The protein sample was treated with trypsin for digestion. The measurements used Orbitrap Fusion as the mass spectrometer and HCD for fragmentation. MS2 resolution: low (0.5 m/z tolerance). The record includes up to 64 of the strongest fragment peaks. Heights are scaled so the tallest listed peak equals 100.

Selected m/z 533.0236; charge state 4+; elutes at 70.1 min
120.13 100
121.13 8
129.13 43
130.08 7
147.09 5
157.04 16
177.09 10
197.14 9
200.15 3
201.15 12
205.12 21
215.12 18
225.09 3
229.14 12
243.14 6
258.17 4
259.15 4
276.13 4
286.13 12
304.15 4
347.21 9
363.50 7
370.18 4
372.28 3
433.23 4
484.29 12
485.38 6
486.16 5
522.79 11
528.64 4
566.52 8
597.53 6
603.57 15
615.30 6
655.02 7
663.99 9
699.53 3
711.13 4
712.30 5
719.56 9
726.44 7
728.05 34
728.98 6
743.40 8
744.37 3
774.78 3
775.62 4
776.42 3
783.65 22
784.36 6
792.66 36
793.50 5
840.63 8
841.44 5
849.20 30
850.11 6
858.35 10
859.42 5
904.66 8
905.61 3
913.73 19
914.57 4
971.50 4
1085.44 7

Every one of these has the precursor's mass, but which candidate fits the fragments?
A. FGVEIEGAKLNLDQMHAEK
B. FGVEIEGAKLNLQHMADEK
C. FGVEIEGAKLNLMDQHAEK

Pick A, FGVEIEGAKLNLDQMHAEK.

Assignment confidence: 99%
Explained peaks: 147.09: y1+ | 276.13: y2+ | 347.21: y3+ | 484.29: y4+ | 615.30: y5+ | 743.40: y6+ | 372.28: y6++ | 858.35: y7+ | 971.50: y8+ | 1085.44: y9+ | 663.99: y11++ | 699.53: y12++ | 728.05: y13++ | 792.66: y14++ | 849.20: y15++ | 913.73: y16++ | 205.12: b2+ | 304.15: b3+ | 433.23: b4+ | 522.79: b10++ | 129.13: y1-H2O+ | 258.17: y2-H2O+ | 726.44: y6-NH3+ | 783.65: y14-H2O++ | 904.66: y16-H2O++ | 286.13: b3-H2O+ | 177.09: a2+ | 120.13: immonium F | 744.37: y6+ 13C | 859.42: y7+ 13C